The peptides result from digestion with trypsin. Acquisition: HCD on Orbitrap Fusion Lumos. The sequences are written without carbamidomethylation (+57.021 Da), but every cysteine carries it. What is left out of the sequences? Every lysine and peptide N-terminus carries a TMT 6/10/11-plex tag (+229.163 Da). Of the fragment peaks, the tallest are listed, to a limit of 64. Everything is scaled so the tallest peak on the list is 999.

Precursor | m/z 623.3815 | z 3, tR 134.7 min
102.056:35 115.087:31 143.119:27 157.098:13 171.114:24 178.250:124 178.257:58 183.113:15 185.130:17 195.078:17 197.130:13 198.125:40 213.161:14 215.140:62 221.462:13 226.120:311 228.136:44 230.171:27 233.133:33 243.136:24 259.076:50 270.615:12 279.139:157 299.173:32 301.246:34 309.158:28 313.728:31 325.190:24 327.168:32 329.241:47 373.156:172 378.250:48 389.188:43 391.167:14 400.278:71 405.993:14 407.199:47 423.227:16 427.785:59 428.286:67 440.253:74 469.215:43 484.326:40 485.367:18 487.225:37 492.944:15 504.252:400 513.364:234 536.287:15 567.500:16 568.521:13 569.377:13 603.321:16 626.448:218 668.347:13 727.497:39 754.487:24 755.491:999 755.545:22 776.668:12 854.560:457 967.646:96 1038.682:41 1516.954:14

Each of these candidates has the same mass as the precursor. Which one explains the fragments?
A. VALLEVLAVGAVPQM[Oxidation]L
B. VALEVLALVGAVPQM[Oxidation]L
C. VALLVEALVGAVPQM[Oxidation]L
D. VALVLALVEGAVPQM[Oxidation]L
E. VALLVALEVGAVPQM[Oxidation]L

(A)
Count the b and y ions that match: 12 for A, 9 for B, 10 for C, 7 for D and 9 for E.

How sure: 99%
Fragment matches: Imm-E = 102.056 | internal AV-CO = 143.119 | internal VG = 157.098 | internal AV = 171.114 | internal AL = 185.130 | internal VP = 197.130 | internal PQ-CO = 198.125 | internal VL = 213.161 | y2-CH4SO = 215.140 | internal PQ = 226.120 | internal AVG = 228.136 | whole tag = 230.171 | internal LE = 243.136 | y2 = 279.139 | internal AVGA = 299.173 | a1 = 301.246 | internal VPQ = 325.190 | b1 = 329.241 | internal PQM[Oxidation] = 373.156 | y3-H2O = 389.188 | b2 = 400.278 | y3 = 407.199 | y4-CH4SO = 440.253 | a3 = 485.367 | y4-NH3 = 487.225 | y4 = 504.252 | b3 = 513.364 | y5 = 603.321 | b4 = 626.448 | a5 = 727.497 | b5 = 755.491 | b6 = 854.560 | b7 = 967.646 | b8 = 1038.682